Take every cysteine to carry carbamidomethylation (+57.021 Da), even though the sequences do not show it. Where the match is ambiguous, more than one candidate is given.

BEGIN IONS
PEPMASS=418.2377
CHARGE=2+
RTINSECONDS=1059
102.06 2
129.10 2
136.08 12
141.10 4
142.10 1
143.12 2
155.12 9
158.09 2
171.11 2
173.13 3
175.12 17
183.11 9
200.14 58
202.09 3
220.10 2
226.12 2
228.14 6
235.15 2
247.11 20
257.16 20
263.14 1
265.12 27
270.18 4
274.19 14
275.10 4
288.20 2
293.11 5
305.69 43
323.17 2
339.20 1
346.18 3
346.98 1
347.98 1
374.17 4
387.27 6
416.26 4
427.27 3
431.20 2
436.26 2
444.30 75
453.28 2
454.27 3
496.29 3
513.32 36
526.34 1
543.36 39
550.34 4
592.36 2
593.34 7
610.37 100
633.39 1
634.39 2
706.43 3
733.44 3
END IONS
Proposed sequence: EYVGIVR
Chance of being right: 0.99
Calculated monoisotopic mass: 834.4600 Da
Share of listed intensity explained: 42%
From protein: H/ACA ribonucleoprotein complex subunit DKC1 (DKC1, O60832)
Position in protein: 152-158
Organism: Homo sapiens
Precursor neutral mass: 834.461 Da
Stretches of unproven order: none
Matched peaks: 102.06 = a1; 136.08 = imm(Y); 143.12 = internal GI-CO; 158.09 = y1-NH3; 171.11 = internal GI; 175.12 = y1; 235.15 = internal YV-CO; 257.16 = y2-NH3; 263.14 = internal YV; 265.12 = a2; 270.18 = internal VGI; 274.19 = y2; 275.10 = b2-H2O; 293.11 = b2; 374.17 = b3-H2O; 387.27 = y3; 427.27 = y4-NH3; 431.20 = b4-H2O; 444.30 = y4; 526.34 = y5-NH3; 543.36 = y5; 706.43 = y6

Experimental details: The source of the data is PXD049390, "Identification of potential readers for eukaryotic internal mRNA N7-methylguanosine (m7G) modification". The origin of the sample is Homo sapiens. The sample: strain: HepG2; material: cell lysate; extract: biotinylated RNA probe streptavidin pull-down; fraction: gel band 04. Digestion: trypsin. Spectra from Orbitrap Fusion Lumos.